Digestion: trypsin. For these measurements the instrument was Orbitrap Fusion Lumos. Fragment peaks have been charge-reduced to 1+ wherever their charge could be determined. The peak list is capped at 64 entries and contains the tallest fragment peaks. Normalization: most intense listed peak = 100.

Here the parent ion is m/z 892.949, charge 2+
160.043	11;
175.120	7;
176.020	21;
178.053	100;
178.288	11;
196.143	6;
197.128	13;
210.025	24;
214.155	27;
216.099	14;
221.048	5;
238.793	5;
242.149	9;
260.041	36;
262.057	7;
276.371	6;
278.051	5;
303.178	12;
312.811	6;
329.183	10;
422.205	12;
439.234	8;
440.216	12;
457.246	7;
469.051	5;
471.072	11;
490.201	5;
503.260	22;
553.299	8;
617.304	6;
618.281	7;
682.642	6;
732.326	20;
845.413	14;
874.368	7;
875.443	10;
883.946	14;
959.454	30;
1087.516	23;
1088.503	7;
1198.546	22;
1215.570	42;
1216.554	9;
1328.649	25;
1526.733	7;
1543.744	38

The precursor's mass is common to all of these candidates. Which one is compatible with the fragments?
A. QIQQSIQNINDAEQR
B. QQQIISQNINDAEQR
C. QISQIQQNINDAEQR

C fits best. b and y ions matched: 10 for A, 8 for B and 14 for C.

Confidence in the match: 99%
Assignments: y10 1215.570 | y13 1543.744 | y8 959.454 | a2 214.155 | y11 1328.649 | y9 1087.516 | y4 503.260 | y10-NH3 1198.546 | y6 732.326 | parent-H2O^2+ 883.946 | int. SQ 216.099 | y7 845.413 | y2 303.178 | b4-NH3 440.216 | b3 329.183 | b2 242.149 | b4-H2O 439.234 | b5-NH3 553.299 | b4 457.246 | y13-NH3 1526.733 | y1 175.120 | y5 618.281